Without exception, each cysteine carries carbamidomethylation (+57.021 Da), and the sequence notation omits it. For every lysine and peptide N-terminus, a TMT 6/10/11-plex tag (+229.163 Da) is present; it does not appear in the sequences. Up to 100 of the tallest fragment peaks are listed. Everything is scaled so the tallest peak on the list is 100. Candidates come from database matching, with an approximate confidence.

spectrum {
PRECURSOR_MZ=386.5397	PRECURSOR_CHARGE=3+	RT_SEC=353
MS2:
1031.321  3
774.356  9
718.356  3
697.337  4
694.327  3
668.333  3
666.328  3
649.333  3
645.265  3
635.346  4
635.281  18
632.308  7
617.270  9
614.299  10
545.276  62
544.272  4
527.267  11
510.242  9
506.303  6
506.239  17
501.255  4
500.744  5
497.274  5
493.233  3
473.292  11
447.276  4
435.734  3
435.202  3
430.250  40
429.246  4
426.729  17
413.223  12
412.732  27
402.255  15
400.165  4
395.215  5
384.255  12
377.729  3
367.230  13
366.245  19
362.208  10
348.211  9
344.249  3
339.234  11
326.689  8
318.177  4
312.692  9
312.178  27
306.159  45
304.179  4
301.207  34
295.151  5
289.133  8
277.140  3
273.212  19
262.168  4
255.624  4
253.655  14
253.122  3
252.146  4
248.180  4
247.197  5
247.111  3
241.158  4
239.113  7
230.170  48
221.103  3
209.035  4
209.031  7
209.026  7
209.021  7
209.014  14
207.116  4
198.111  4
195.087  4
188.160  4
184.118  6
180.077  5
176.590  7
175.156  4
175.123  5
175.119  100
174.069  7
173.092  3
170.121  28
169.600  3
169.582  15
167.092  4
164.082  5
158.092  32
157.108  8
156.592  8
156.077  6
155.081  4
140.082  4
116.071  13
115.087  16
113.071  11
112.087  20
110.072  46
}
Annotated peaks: 175.119 y(1)+, 306.159 y(2)+, 435.202 y(3)+, 506.239 y(4)+, 635.281 y(5)+, 367.230 b(1)+, 184.118 b(1)++, 262.168 b(2)++, 326.689 b(3)++, 362.208 b(4)++, 426.729 b(5)++, 157.108 y(1)-H2O+, 158.092 y(1)-NH3+, 289.133 y(2)-NH3+, 617.270 y(5)-H2O+, 774.356 y(6)-NH3+, 506.303 b(2)-NH3+, 253.655 b(2)-NH3++, 635.346 b(3)-NH3+, 318.177 b(3)-NH3++, 339.234 a(1)+, 110.072 immonium H, 112.087 immonium R-NH3, 230.170 intact tag
First choice: HREAEMR 99%
Calculated mass: 1156.5974 Da
Precursor error: -0.1 ppm
Intensity explained: 41%
From protein: Programmed cell death protein 5 (PDCD5, O14737)
Taxon: Homo sapiens
Order not fixed by the main ion series: none

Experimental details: Species sampled: Homo sapiens. Sample details: run type: fraction series; material: cells; fraction: 1. The proteins underwent trypsin digestion. Measured on Q Exactive HF (HCD).